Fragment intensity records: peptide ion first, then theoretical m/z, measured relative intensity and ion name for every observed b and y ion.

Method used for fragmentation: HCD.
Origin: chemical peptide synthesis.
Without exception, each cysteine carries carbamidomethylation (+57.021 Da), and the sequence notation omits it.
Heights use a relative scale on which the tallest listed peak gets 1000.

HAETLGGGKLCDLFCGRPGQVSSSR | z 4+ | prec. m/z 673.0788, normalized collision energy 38
175.1190 [461] <y(1)>
209.1033 [853] <b(2)>
262.1510 [68] <y(2)>
338.1459 [124] <b(3)>
349.1830 [53] <y(3)>
409.2118 [61] <y(8) 2+>
436.2150 [108] <y(4)>
439.1936 [160] <b(4)>
482.7642 [54] <b(10) 2+>
487.2623 [35] <y(9) 2+>
515.7731 [69] <y(10) 2+>
535.2834 [86] <y(5)>
552.2776 [133] <b(5)>
562.7795 [29] <b(11) 2+>
595.7884 [208] <y(11) 2+>
609.2991 [83] <b(6)>
656.3244 [88] <y(17) 3+>
666.3206 [90] <b(7)>
669.3226 [541] <y(12) 2+>
675.3315 [38] <y(18) 3+>
713.3458 [83] <y(20) 3+>
720.3635 [81] <y(7)>
723.3420 [222] <b(8)>
725.8646 [875] <y(13) 2+>
751.0405 [46] <y(21) 3+>
783.3781 [527] <y(14) 2+>
784.7231 [36] <y(22) 3+>
817.4163 [598] <y(8)>
851.4163 [102] <y(24) 3+>
851.4370 [102] <b(9)>
863.3934 [1000] <y(15) 2+>
919.9354 [568] <y(16) 2+>
983.9829 [54] <y(17) 2+>
1012.4937 [78] <y(18) 2+>
1041.0044 [112] <y(19) 2+>
1069.5151 [297] <y(20) 2+>
1126.0571 [45] <y(21) 2+>

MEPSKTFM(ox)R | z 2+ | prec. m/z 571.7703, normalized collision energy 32
175.1190 [24] <y(1)>
261.0904 [171] <b(2)>
322.1544 [6] <y(2)>
349.6863 [41] <y(5) 2+>
358.1431 [2] <b(3)>
393.2024 [54] <y(6) 2+>
441.7287 [1000] <y(7) 2+>
469.2228 [30] <y(3)>
570.2704 [114] <y(4)>
674.3178 [4] <b(6)>
698.3654 [64] <y(5)>
785.3975 [92] <y(6)>
882.4502 [264] <y(7)>
1011.4928 [12] <y(8)>

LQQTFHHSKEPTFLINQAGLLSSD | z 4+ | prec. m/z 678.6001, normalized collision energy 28
134.0448 [364] <y(1)>
221.0768 [1000] <y(2)>
242.1499 [332] <b(2)>
308.1089 [379] <y(3)>
370.2085 [81] <b(3)>
421.1929 [80] <y(4)>
527.9318 [61] <b(13) 3+>
534.2770 [21] <y(5)>
554.2883 [26] <b(9) 2+>
565.6265 [114] <b(14) 3+>
591.2985 [34] <y(6)>
603.3212 [78] <b(15) 3+>
618.3246 [21] <b(5)>
618.8096 [53] <b(10) 2+>
641.3355 [145] <b(16) 3+>
662.3356 [43] <y(7)>
667.3360 [33] <b(11) 2+>
684.0217 [316] <b(17) 3+>
698.6920 [19] <y(19) 3+>
707.7007 [107] <b(18) 3+>
717.8599 [59] <b(12) 2+>
726.7079 [188] <b(19) 3+>
755.3835 [79] <b(6)>
764.4026 [27] <b(20) 3+>
781.3973 [43] <y(21) 3+>
790.3941 [42] <y(8)>
791.3940 [216] <b(13) 2+>
831.1079 [34] <b(22) 3+>
847.9361 [519] <b(14) 2+>
866.9594 [75] <y(16) 2+>
892.4424 [54] <b(7)>
904.4781 [323] <b(15) 2+>
961.4996 [182] <b(16) 2+>
979.4744 [27] <b(8)>
1017.5211 [69] <y(10)>
1025.5289 [142] <b(17) 2+>
1061.0475 [54] <b(18) 2+>
1089.5582 [561] <b(19) 2+>
1130.6052 [24] <y(11)>
1146.1002 [184] <b(20) 2+>
1236.6119 [24] <b(10)>

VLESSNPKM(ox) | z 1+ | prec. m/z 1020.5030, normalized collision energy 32
166.0532 [37] <y(1)>
213.1598 [123] <b(2)>
294.1482 [89] <y(2)>
342.2024 [110] <b(3)>
391.2010 [1000] <y(3)>
505.2439 [64] <y(4)>
630.3093 [142] <b(6)>
679.3079 [113] <y(6)>
727.3621 [47] <b(7)>
808.3505 [45] <y(7)>
855.4570 [46] <b(8)>

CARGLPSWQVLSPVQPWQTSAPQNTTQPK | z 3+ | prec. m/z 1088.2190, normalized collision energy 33
147.1128 [100] <y(1)>
244.1656 [439] <y(2)>
372.2242 [67] <y(3)>
388.1761 [64] <b(3)>
445.1976 [85] <b(4)>
464.7265 [115] <b(8) 2+>
528.7558 [420] <b(9) 2+>
558.2817 [450] <b(5)>
574.3195 [131] <y(5)>
578.2900 [268] <b(10) 2+>
678.3481 [55] <b(12) 2+>
688.3624 [99] <y(6)>
742.3665 [214] <b(7)>
776.4086 [73] <b(14) 2+>
792.3943 [126] <y(14) 2+>
840.4379 [61] <b(15) 2+>
913.4738 [1000] <y(8)>
928.4458 [218] <b(8)>
984.5109 [246] <y(9)>
1056.5044 [398] <b(9)>
1071.5430 [400] <y(10)>
1155.5728 [272] <b(10)>
1172.5906 [358] <y(11)>
1268.6569 [263] <b(11)>
1300.6492 [160] <y(12)>
1355.6888 [542] <b(12)>
1486.7285 [82] <y(13)>
1551.8096 [155] <y(28) 2+>
1551.8101 [155] <b(14)>
1583.7812 [447] <y(14)>
1679.8687 [213] <b(15)>

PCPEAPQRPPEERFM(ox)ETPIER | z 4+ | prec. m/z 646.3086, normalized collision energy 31
175.1190 [43] <y(1)>
258.0907 [285] <b(2)>
514.2984 [10] <y(4)>
597.8004 [7] <y(9) 2+>
615.3461 [9] <y(5)>
662.3217 [63] <y(10) 2+>
676.6704 [39] <y(16) 3+>
694.8168 [13] <b(12) 2+>
700.3495 [115] <y(17) 3+>
743.3636 [43] <y(18) 3+>
744.3887 [9] <y(6)>
775.7146 [1000] <y(19) 3+>
823.8958 [28] <y(13) 2+>
829.0582 [91] <y(20) 3+>

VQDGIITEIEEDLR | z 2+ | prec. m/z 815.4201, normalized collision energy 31
175.1190 [54] <y(1)>
228.1343 [398] <b(2)>
288.2030 [306] <y(2)>
343.1612 [143] <b(3)>
400.1827 [181] <b(4)>
403.2299 [55] <y(3)>
513.2667 [156] <b(5)>
532.2725 [74] <y(4)>
559.2904 [11] <y(9) 2+>
626.3508 [32] <b(6)>
661.3151 [132] <y(5)>
727.3985 [14] <b(7)>
765.8859 [24] <y(13) 2+>
774.3992 [213] <y(6)>
856.4411 [11] <b(8)>
903.4418 [224] <y(7)>
1004.4895 [868] <y(8)>
1117.5735 [1000] <y(9)>
1230.6576 [79] <y(10)>
1287.6791 [189] <y(11)>
1402.7061 [535] <y(12)>

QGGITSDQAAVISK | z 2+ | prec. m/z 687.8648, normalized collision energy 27
147.1128 [68] <y(1)>
186.0873 [122] <b(2)>
234.1448 [418] <y(2)>
243.1088 [239] <b(3)>
347.2289 [405] <y(3)>
356.1928 [213] <b(4)>
446.2973 [158] <y(4)>
457.2405 [46] <b(5)>
459.7482 [12] <y(9) 2+>
510.2720 [108] <y(10) 2+>
517.3344 [115] <y(5)>
566.8140 [9] <y(11) 2+>
588.3715 [123] <y(6)>
595.3248 [9] <y(12) 2+>
659.2995 [27] <b(7)>
716.4301 [144] <y(7)>
831.4570 [260] <y(8)>
858.3952 [11] <b(9)>
918.4891 [619] <y(9)>
929.4323 [37] <b(10)>
1019.5367 [1000] <y(10)>
1028.5007 [67] <b(11)>
1132.6208 [79] <y(11)>
1141.5848 [38] <b(12)>
1189.6423 [111] <y(12)>
1228.6168 [9] <b(13)>
1246.6637 [69] <y(13)>

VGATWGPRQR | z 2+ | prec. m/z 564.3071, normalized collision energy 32
157.0972 [83] <b(2)>
175.1190 [289] <y(1)>
228.1343 [79] <b(3)>
303.1775 [43] <y(2)>
307.1801 [49] <y(5) 2+>
329.1819 [48] <b(4)>
400.2197 [52] <y(6) 2+>
450.7436 [1000] <y(7) 2+>
486.2621 [92] <y(8) 2+>
514.7728 [105] <y(9) 2+>
515.2612 [55] <b(5)>
613.3528 [48] <y(5)>
825.4366 [63] <b(8)>
900.4799 [278] <y(7)>
953.4952 [159] <b(9)>
971.5170 [108] <y(8)>

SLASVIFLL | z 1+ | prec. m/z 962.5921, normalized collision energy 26
201.1234 [102] <b(2)>
245.1860 [163] <y(2)>
272.1605 [221] <b(3)>
359.1925 [233] <b(4)>
392.2544 [98] <y(3)>
458.2609 [1000] <b(5)>
505.3384 [144] <y(4)>
571.3450 [855] <b(6)>
604.4069 [35] <y(5)>
691.4389 [15] <y(6)>
718.4134 [757] <b(7)>
831.4974 [329] <b(8)>

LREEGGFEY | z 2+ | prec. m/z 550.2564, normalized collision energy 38
182.0812 [1000] <y(1)>
270.1924 [85] <b(2)>
311.1237 [15] <y(2)>
399.2350 [55] <b(3)>
528.2776 [177] <b(4)>
585.2991 [86] <b(5)>
642.3206 [975] <b(6)>
789.3890 [633] <b(7)>
918.4316 [505] <b(8)>
986.4214 [14] <y(8)>

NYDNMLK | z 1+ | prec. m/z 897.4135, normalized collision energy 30
391.2374 [268] <y(3)>
505.2803 [708] <y(4)>
507.1834 [524] <b(4)>
620.3073 [203] <y(5)>
638.2239 [1000] <b(5)>
751.3079 [473] <b(6)>